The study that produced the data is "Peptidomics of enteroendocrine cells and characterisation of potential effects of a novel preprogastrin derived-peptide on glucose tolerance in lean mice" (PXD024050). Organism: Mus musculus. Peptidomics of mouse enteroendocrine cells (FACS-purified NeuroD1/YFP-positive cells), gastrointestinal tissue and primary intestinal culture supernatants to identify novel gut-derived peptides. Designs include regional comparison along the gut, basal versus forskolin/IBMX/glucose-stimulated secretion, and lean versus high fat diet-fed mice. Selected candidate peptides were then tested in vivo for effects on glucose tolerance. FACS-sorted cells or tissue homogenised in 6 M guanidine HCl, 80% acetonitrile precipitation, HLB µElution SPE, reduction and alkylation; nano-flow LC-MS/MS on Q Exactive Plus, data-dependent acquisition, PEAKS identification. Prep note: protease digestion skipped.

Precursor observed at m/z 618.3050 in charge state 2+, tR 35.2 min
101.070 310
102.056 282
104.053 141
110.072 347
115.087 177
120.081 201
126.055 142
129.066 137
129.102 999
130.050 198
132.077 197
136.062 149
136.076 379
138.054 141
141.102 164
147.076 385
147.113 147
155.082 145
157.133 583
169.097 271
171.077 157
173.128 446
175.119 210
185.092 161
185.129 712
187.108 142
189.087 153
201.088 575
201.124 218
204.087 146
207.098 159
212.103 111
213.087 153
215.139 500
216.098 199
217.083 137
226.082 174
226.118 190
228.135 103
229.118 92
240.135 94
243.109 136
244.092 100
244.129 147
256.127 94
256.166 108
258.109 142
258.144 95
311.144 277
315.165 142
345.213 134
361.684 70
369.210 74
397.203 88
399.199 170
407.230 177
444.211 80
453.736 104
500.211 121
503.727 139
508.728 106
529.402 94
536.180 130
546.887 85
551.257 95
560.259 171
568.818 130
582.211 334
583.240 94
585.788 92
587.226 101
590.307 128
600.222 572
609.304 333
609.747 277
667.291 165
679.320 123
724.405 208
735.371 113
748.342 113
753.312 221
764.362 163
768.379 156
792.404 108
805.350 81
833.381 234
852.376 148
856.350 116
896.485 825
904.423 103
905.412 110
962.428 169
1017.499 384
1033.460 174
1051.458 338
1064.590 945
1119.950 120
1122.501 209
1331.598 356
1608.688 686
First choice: IAAQVHDGPQEA
Assignment confidence: secure
Competing matches: none in contention
Mods: none
Monoisotopic mass: 1234.5942 Da
Mass error: +1.0 ppm
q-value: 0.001
Protein match: Polymeric immunoglobulin receptor (Pigr, O70570)
Residues the ladder does not order: H6-D7, P9-Q10, E11-A12
Labelled peaks:
185.129	b2
157.133	a2
201.088	y2-H2O
1017.499	b10
110.072	H immonium
1051.458	y10
609.304	precursor-H2O++
101.070	Q immonium
102.056	E immonium
753.312	y7
1122.501	y11
1033.460	y10-H2O
962.428	y9-H2O
852.376	y8
735.371	b7
256.166	b3
792.404	b8
444.211	y4